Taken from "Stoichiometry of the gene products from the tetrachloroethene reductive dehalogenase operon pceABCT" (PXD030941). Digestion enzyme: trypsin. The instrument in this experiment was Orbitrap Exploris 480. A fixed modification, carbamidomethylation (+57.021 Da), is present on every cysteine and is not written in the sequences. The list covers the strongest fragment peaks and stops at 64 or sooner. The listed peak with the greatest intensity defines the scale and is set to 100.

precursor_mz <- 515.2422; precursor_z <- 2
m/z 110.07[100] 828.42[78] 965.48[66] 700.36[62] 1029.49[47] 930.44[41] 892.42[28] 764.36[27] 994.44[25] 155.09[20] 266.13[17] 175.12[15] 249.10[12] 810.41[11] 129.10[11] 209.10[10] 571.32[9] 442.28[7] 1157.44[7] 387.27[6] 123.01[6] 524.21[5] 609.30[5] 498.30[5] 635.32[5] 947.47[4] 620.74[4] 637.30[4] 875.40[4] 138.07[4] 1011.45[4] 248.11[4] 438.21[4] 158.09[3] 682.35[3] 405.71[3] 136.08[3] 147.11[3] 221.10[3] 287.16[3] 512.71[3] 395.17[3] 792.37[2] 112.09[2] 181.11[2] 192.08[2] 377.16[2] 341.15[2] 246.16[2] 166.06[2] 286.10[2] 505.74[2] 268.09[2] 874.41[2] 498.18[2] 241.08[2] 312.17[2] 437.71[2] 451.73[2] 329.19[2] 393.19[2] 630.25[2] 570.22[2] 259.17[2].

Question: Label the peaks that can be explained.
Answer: imm H at 110.07; imm R-NH3 at 112.09; y1-NH3 at 158.09; y1 at 175.12; y2 at 246.16; b2-H2O at 248.11; b2-NH3 at 249.10; b2 at 266.13; y3-CH4SO at 329.19; b3-H2O at 377.16; y3 at 393.19; b3 at 395.17; y7-H2O++ at 437.71; y4-CH4SO at 442.28; b4 at 524.21; y5-CH4SO at 571.32; a5 at 609.30; y5 at 635.32; b5 at 637.30; y6-CH4SO at 700.36; y6 at 764.36; y7-CH4SO at 828.42; y7-H2O at 874.41; y7 at 892.42

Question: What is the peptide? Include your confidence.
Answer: HQEEIM[+15.9949]AR
Reliability: 0.99

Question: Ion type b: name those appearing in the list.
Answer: b2, b3, b4 and b5.

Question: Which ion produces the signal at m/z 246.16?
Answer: m/z 246.16 corresponds to y2, i.e. the last 2 residues (AR), charge 1+.

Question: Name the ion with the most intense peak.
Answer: The signal at m/z 110.07 corresponds to imm H, namely the immonium ion of histidine.